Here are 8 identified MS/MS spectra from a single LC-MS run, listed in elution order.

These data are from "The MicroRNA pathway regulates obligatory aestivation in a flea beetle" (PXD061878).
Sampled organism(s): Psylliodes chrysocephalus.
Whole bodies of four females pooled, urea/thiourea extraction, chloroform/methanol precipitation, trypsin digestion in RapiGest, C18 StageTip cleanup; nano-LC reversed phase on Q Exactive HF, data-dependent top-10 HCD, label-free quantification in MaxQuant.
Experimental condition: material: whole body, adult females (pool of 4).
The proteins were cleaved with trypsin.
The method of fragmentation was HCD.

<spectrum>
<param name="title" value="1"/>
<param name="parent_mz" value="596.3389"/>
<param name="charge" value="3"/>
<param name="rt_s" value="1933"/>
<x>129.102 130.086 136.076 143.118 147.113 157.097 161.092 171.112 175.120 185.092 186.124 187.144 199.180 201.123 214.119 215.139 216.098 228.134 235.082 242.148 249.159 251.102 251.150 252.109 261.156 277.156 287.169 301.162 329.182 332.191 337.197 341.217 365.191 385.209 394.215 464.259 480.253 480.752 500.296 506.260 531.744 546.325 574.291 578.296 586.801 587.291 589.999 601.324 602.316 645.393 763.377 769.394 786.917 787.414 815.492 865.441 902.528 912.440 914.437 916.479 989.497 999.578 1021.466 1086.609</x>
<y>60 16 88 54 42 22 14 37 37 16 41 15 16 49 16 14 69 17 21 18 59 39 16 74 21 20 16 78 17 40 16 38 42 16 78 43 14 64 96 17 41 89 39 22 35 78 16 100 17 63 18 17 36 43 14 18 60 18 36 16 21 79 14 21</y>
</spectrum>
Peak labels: 129.10 -> y1-18, 130.09 -> y1-17, 143.12 -> internal GL-28, 147.11 -> y1, 157.10 -> internal SP-28, 171.11 -> internal GL, 185.09 -> internal SP, 186.12 -> y2-18, 187.14 -> internal TI-28, 201.12 -> internal VT, 215.14 -> internal TI, 235.08 -> b2-17, 242.15 -> internal IAG, 251.15 -> internal HI, 252.11 -> b2, 261.16 -> y3, 301.16 -> b5(2+), 332.19 -> y4, 337.20 -> a3, 365.19 -> b3, 385.21 -> b7-18(2+), 394.22 -> b7(2+), 464.26 -> b4, 500.30 -> y11(2+), 506.26 -> b10-17(2+), 546.33 -> y6, 590.00 -> precursor-18(3+), 601.32 -> b5, 645.39 -> y7, 787.41 -> b7, 815.49 -> y9, 902.53 -> y10, 999.58 -> y11, 1086.61 -> y12
Possible sequences:
- NHIVHVSPSGLVTIAGGK as its M+1 isotope - almost certain

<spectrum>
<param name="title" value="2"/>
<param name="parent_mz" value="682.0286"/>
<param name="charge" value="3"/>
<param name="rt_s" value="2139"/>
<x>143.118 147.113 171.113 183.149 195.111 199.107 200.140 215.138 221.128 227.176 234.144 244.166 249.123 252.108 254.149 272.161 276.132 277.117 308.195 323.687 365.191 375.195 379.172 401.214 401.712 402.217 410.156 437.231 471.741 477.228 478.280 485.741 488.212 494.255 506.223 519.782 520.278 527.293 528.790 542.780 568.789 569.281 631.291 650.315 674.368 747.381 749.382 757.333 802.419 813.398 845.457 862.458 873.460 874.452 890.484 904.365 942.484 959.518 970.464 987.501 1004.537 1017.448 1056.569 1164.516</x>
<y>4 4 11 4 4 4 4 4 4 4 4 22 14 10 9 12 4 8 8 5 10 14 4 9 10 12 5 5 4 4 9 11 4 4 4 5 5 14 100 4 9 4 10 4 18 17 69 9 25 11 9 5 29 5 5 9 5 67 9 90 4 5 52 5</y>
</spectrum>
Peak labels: 147.11 -> y1, 171.11 -> internal TP-28, 195.11 -> internal PP, 199.11 -> internal TP, 244.17 -> y2, 249.12 -> internal EF-28, 276.13 -> internal FQ, 277.12 -> internal EF, 308.20 -> internal PPL, 375.20 -> y7(2+), 401.71 -> b6(2+), 402.22 -> b6(2+) M+1, 437.23 -> b7(2+), 485.74 -> b8-17(2+), 494.26 -> b8(2+), 506.22 -> internal PGSYT, 519.78 -> y10-18(2+), 520.28 -> y10-17(2+), 527.29 -> b4, 528.79 -> y10(2+), 542.78 -> b9(2+), 674.37 -> b5, 749.38 -> y7, 802.42 -> b6, 845.46 -> a7, 862.46 -> y8, 873.46 -> b7, 942.48 -> y9-17, 959.52 -> y9, 970.46 -> b8-17, 987.50 -> b8, 1056.57 -> y10
Possible sequences:
- LRQEFQANPPLPGSYTPK as its M+1 isotope - almost certain

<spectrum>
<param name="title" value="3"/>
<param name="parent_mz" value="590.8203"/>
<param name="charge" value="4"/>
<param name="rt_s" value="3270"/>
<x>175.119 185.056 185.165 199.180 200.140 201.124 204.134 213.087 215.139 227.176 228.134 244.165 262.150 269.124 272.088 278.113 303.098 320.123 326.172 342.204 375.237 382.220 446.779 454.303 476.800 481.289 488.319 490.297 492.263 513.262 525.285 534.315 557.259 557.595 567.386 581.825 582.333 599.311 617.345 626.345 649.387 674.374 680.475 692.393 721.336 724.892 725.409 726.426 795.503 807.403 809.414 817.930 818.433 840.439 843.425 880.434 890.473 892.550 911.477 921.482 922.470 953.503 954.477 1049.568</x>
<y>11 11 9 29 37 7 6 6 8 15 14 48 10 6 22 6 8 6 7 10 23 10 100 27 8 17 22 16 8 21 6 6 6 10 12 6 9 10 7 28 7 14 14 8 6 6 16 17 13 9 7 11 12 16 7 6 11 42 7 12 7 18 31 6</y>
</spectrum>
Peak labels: 175.12 -> y1, 262.15 -> y2, 375.24 -> y3, 382.22 -> b3, 488.32 -> y4, 513.26 -> b4, 525.29 -> y9(2+), 581.83 -> y10(2+), 599.31 -> b11(2+), 617.35 -> y11(2+), 626.35 -> b5, 674.37 -> y12(2+), 724.89 -> y13(2+), 725.41 -> b6, 809.41 -> y15-17(2+), 817.93 -> y15(2+), 818.43 -> y15(2+) M+1, 840.44 -> b7, 911.48 -> b8, 921.48 -> y8, 1049.57 -> y9
Possible sequences:
- RPQMLVDATNALKDNGFIISR as its M+1 isotope - almost certain

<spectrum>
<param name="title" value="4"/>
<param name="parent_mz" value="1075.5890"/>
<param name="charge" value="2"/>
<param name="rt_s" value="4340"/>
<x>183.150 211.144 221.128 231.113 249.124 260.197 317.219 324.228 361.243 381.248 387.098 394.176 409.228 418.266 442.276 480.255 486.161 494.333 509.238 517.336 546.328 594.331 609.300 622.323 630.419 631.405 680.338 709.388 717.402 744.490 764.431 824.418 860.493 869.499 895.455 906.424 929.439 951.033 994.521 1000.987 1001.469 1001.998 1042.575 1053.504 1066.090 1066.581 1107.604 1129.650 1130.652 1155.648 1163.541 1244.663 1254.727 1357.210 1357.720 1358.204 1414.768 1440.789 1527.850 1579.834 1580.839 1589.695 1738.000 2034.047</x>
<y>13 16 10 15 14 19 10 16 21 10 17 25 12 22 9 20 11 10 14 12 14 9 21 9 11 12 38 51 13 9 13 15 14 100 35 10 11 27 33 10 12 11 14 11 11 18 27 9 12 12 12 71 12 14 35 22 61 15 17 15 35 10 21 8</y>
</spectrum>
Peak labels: 183.15 -> internal PL-28, 211.14 -> internal PL, 221.13 -> a2, 231.11 -> b2-18, 249.12 -> b2, 260.20 -> y2, 324.23 -> internal PLL, 361.24 -> y3, 381.25 -> internal PLLG, 394.18 -> b3-18, 494.33 -> internal PLLGI, 509.24 -> b4, 546.33 -> y5, 594.33 -> a5, 622.32 -> b5, 709.39 -> y6, 717.40 -> b6-18, 764.43 -> y14(2+), 824.42 -> y7, 860.49 -> y16-18(2+), 869.50 -> y16(2+), 895.46 -> y8, 951.03 -> y17(2+), 994.52 -> y9, 1042.58 -> b9, 1066.09 -> precursor-18(2+), 1066.58 -> precursor-17(2+), 1107.60 -> y10, 1155.65 -> b10, 1244.66 -> y11, 1254.73 -> b11, 1414.77 -> y13, 1440.79 -> b13, 1527.85 -> y14, 1738.00 -> y16
Possible sequences:
- FTYPLLGIHLVADYGQTLK as its M+1 isotope - almost certain

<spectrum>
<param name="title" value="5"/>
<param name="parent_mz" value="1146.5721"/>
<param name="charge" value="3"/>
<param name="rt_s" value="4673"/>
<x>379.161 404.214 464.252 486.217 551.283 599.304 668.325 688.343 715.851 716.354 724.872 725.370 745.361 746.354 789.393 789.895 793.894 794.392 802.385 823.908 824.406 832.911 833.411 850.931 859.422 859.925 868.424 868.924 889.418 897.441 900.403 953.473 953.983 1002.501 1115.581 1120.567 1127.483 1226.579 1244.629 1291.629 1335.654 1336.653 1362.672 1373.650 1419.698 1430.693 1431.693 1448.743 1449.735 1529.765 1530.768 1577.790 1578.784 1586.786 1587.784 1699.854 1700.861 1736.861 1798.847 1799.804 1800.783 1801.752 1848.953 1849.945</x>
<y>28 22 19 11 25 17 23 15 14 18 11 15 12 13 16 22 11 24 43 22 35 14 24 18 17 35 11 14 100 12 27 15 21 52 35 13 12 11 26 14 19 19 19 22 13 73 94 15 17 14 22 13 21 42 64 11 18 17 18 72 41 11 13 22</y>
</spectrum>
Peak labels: 404.21 -> y4, 486.22 -> internal LENE, 551.28 -> y5, 599.30 -> b5, 668.33 -> b12(2+), 688.34 -> y6, 715.85 -> y14(2+), 716.35 -> b13-17(2+), 724.87 -> b13(2+), 725.37 -> b13(2+) M+1, 745.36 -> y7, 789.39 -> b14(2+), 789.90 -> b14(2+) M+1, 793.89 -> y16(2+), 794.39 -> y16(2+) M+1, 802.39 -> y8, 823.91 -> b15-18(2+), 824.41 -> b15-17(2+), 832.91 -> b15(2+), 833.41 -> b15(2+) M+1, 859.42 -> b16-18(2+), 859.93 -> b16-17(2+), 868.42 -> b16(2+), 868.92 -> b16(2+) M+1, 889.42 -> y9, 953.47 -> b18(2+), 1002.50 -> y10, 1115.58 -> y11, 1120.57 -> b10, 1244.63 -> y12, 1335.65 -> b12, 1336.65 -> b12 M+1, 1430.69 -> y14, 1431.69 -> y14 M+1, 1448.74 -> b13, 1449.74 -> b13 M+1, 1529.77 -> y15, 1530.77 -> y15 M+1, 1577.79 -> b14, 1578.78 -> b14 M+1, 1586.79 -> y16, 1587.78 -> y16 M+1, 1699.85 -> y17, 1700.86 -> y17 M+1, 1848.95 -> b17, 1849.95 -> b17 M+1
Possible sequences:
- ILENELAAHESQLESALGVGEELISGGHFGAEK as its M+3 isotope - highly likely

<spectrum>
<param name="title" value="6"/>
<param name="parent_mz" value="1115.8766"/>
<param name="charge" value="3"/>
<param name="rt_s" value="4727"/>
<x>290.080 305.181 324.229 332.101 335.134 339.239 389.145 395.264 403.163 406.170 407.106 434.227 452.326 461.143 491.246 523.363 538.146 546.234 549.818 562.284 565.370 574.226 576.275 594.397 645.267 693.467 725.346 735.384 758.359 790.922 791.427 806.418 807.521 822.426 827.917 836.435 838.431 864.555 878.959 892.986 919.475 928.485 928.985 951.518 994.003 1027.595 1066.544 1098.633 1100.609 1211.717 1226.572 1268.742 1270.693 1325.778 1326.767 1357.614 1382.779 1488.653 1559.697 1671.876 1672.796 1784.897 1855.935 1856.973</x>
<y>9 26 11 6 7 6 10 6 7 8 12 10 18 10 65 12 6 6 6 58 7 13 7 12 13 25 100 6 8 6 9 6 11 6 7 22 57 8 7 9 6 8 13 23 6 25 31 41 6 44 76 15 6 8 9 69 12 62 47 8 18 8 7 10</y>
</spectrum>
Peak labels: 290.08 -> internal C[Carbamidomethyl]E, 305.18 -> y3, 324.23 -> internal PLI, 332.10 -> internal GGGC[Carbamidomethyl], 335.13 -> internal NGY, 339.24 -> b3, 395.26 -> internal PLIA, 403.16 -> internal C[Carbamidomethyl]EL, 406.17 -> internal NGYA, 407.11 -> internal MC[Carbamidomethyl]D, 434.23 -> y4, 452.33 -> b4, 491.25 -> y5, 523.36 -> b5, 538.15 -> internal MMC[Carbamidomethyl]D, 549.82 -> b11(2+), 562.28 -> y6, 565.37 -> internal PLIAAV, 594.40 -> b6, 693.47 -> b7, 725.35 -> y7, 807.52 -> b8, 827.92 -> b17-17(2+), 836.44 -> b17(2+), 838.43 -> y8, 892.99 -> b18(2+), 919.48 -> b19-18(2+), 928.49 -> b19(2+), 928.99 -> b19(2+) M+1, 951.52 -> y9, 994.00 -> b20(2+), 1027.60 -> b10, 1066.54 -> y10, 1098.63 -> b11, 1211.72 -> b12, 1226.57 -> y11, 1268.74 -> b13, 1325.78 -> b14, 1357.61 -> y12, 1382.78 -> b15, 1488.65 -> y13, 1559.70 -> y14, 1671.88 -> b17, 1672.80 -> y15
Possible sequences:
- KPLIAAVNGYALGGGC[Carbamidomethyl]ELAMMC[Carbamidomethyl]DIIYAGESAK as its M+2 isotope - almost certain

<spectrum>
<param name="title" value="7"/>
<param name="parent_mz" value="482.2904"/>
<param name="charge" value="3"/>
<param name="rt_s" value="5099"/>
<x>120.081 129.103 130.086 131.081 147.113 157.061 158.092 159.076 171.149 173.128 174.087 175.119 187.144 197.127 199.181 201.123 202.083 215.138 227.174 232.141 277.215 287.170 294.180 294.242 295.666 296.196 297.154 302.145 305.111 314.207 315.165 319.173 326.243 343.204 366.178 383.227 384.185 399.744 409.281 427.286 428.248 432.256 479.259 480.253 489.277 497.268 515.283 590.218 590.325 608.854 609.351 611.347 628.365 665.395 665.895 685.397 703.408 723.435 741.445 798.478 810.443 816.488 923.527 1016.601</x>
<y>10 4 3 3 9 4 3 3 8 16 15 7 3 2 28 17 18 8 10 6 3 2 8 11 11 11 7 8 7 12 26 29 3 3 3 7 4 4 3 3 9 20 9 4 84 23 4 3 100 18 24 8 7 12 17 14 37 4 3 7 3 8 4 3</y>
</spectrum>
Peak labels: 131.08 -> internal TG-28, 158.09 -> y1-17, 159.08 -> internal TG, 173.13 -> internal SL-28, 174.09 -> a2, 175.12 -> y1, 187.14 -> internal LT-28, 197.13 -> internal LT-18, 199.18 -> internal LI-28, 201.12 -> internal SL, 202.08 -> b2, 215.14 -> internal LT, 227.17 -> internal LI, 232.14 -> y2, 287.17 -> a3, 295.67 -> y6(2+), 296.20 -> internal SLI-18, 297.15 -> b3-18, 302.15 -> y3-17, 314.21 -> internal SLI, 315.17 -> b3, 319.17 -> y3, 343.20 -> y7-18(2+), 399.74 -> y8-18(2+), 428.25 -> b4, 432.26 -> y4, 489.28 -> y5, 497.27 -> b5-18, 515.28 -> b5, 590.33 -> y6, 611.35 -> b6-17, 628.37 -> b6, 685.40 -> y7-18, 703.41 -> y7, 723.44 -> b7-18, 741.45 -> b7, 798.48 -> y8-18, 816.49 -> y8, 1016.60 -> y10
Possible sequences:
- NSLISILLTGLSGR as its M+1 isotope - almost certain

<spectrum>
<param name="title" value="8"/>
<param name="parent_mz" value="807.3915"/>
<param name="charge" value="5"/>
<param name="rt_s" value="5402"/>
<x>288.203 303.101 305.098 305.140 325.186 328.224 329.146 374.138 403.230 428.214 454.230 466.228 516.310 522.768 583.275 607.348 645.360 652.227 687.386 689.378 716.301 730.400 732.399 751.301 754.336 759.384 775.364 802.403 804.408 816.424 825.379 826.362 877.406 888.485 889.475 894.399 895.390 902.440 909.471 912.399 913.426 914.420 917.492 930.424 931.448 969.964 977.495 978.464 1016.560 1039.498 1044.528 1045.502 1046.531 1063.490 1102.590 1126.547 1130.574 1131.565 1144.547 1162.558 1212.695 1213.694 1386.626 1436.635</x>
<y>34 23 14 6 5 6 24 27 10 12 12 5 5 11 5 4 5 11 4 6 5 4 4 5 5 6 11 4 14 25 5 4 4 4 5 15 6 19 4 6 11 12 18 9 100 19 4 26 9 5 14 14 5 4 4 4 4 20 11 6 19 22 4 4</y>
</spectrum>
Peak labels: 288.20 -> y2, 325.19 -> internal PNL, 328.22 -> b3, 329.15 -> internal VND, 403.23 -> y3, 428.21 -> internal VNDV, 454.23 -> internal PNLE, 466.23 -> y8(2+), 516.31 -> y4, 522.77 -> y9(2+), 583.28 -> internal PNLEE, 645.36 -> y5, 730.40 -> b7, 816.42 -> y7, 913.43 -> y8-18, 914.42 -> y8-17, 931.45 -> y8, 969.96 -> y18-17(2+), 978.46 -> y18(2+), 1044.53 -> y9, 1045.50 -> b10-18, 1063.49 -> b10, 1126.55 -> y21-17(2+), 1131.57 -> y10, 1144.55 -> b11-18, 1162.56 -> b11, 1436.64 -> b13
Possible sequences:
- LLTLSSDMDSVC[Carbamidomethyl]NIVNDVVPNLEENGASIN[Deamidated]GNELDLR as its M+2 isotope - highly likely